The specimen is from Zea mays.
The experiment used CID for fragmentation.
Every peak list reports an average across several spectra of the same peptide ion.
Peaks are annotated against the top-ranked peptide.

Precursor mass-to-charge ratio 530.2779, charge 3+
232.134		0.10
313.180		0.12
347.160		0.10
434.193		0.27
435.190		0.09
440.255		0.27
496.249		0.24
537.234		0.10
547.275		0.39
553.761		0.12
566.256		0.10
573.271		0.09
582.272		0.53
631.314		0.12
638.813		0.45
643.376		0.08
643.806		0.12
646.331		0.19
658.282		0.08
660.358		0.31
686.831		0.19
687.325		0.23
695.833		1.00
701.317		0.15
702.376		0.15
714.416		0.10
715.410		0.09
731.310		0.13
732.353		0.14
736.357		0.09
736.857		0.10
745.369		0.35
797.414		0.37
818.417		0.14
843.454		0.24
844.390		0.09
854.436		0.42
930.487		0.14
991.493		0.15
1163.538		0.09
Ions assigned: y2 +GR (232.13); y3 +N[+0.9840] (347.16); y4 +S (434.19); y5 +L (547.28); y6 +L (660.36); y7 +H (797.41); y8 +G (854.44); y9 +H (991.49); y9++ (496.25); y10++ +D (553.76); y11 +G (1163.54); y11++ (582.27); y12++ +L (638.81); y13++ +N (695.83); y14++ +V (745.37); b3 +VVN (313.18); y11-H2O++ (573.27); y13-H2O++ (686.83); y13-NH3++ (687.33); y14-H2O++ (736.36); y14-NH3++ (736.86); y4 iso1 (435.19)
Top hit: VVNLGDHGHLLSN[+0.9840]GR - very strong
Modified residues: deamidation on N13
Molecular formula: C67H109N23O22
Theoretical neutral mass: 1587.8118 Da
Matched intensity: 70%
Bonds covered: 13 of 14
Residues whose order the peaks leave open: G14-R15